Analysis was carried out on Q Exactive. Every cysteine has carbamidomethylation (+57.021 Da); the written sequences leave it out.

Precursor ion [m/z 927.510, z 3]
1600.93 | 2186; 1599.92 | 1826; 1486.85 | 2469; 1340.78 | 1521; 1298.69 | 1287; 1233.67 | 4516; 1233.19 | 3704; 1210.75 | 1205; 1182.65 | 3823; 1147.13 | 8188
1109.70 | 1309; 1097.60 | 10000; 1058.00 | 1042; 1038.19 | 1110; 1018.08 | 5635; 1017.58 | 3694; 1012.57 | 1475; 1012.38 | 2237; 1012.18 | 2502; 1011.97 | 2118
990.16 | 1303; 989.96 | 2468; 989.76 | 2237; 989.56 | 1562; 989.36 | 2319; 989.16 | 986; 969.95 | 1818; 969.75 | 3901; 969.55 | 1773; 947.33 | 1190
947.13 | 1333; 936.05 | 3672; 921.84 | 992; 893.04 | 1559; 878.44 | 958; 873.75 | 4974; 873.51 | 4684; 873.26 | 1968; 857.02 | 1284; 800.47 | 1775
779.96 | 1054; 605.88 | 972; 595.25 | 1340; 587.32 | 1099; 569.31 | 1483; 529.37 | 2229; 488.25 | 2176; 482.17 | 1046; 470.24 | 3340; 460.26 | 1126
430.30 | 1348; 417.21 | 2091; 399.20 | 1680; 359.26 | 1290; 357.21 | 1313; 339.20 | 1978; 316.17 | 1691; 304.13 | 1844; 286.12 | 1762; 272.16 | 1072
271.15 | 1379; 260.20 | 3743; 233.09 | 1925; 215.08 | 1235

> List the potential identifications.
  ALMTAVCYSAIIFETPLRVDVAVLK (confidence 0.99)

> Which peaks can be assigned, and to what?
| m/z | ion |
|---|---|
| 215.08 | internal-MT-H2O |
| 233.09 | internal-MT |
| 260.20 | y2 |
| 272.16 | internal-TAV |
| 286.12 | internal-MTA-H2O |
| 304.13 | internal-MTA |
| 316.17 | b3 |
| 359.26 | y3 |
| 399.20 | b4-H2O |
| 417.21 | b4 |
| 430.30 | y4 |
| 460.26 | a5 |
| 470.24 | b5-H2O |
| 482.17 | internal-CYSA |
| 488.25 | b5 |
| 529.37 | y5 |
| 569.31 | b6-H2O |
| 587.32 | b6 |
| 605.88 | y11 2+ |
| 800.47 | y14 2+ |
| 857.02 | y15 2+ |
| 921.84 | prec-NH3 3+ |
| 936.05 | y17 2+ |
| 1017.58 | y18 2+ |
| 1018.08 | y18 2+ iso1 |
| 1097.60 | y19 2+ |
| 1109.70 | y10 |
| 1147.13 | y20 2+ |
| 1182.65 | y21 2+ |
| 1210.75 | y11 |
| 1233.19 | y22 2+ |
| 1233.67 | y22 2+ iso1 |
| 1298.69 | y23 2+ |
| 1486.85 | y13 |
| 1599.92 | y14 |
| 1600.93 | y14 iso1 |

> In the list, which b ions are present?
b3, b4, b5 and b6.

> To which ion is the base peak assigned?
The ion y19 2+ gives the peak at m/z 1097.60; it corresponds to the last 19 residues (CYSAIIFETPLRVDVAVLK), charge 2+.

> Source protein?
Eukaryotic translation initiation factor 4 gamma 1 (EIF4G1, Q04637), residues 1481 to 1505.

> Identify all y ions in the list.
y2, y3, y4, y5, y10, y11, y13, y14, y15, y17, y18, y19, y20, y21, y22 and y23.